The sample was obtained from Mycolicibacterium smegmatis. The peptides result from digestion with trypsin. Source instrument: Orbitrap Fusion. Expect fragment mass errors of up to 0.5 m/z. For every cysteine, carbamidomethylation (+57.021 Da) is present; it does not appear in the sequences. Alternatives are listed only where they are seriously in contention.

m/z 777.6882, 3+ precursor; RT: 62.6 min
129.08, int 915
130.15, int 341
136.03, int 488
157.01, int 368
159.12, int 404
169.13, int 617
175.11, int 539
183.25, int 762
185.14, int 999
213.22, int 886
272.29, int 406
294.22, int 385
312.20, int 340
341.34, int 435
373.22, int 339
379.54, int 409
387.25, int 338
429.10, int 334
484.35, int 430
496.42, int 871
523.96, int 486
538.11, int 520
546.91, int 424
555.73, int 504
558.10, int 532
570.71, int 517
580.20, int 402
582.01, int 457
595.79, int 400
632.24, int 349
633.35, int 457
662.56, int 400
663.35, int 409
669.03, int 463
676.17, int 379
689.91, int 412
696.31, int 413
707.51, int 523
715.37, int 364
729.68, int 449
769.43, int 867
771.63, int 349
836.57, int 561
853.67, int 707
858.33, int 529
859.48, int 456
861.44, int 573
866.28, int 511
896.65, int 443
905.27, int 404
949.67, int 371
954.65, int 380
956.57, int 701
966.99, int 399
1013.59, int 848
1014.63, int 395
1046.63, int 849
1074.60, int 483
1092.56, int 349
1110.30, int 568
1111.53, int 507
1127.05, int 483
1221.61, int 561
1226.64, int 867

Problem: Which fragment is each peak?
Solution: y1 +R = 175.11, y2 +H = 312.20, y4 +PS = 496.42, y8 = 1013.59, y9^2+ +P = 555.73, b6 = 858.33, b9 +FSE = 1221.61, b15^2+ = 966.99, y2-H2O = 294.22, b8 or y17^2+ = 1092.56, Y immonium = 136.03

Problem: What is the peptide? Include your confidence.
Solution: FRDYFEFSEPLEQM(ox)PSHR (confident)

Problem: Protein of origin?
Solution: RNA binding protein, contains S1 domain (Putative transcriptional accessory protein, RNA binding) (MSMEI_2765, I7G9M1), residues 217 to 234 (not unique: other genes encoding it, 1).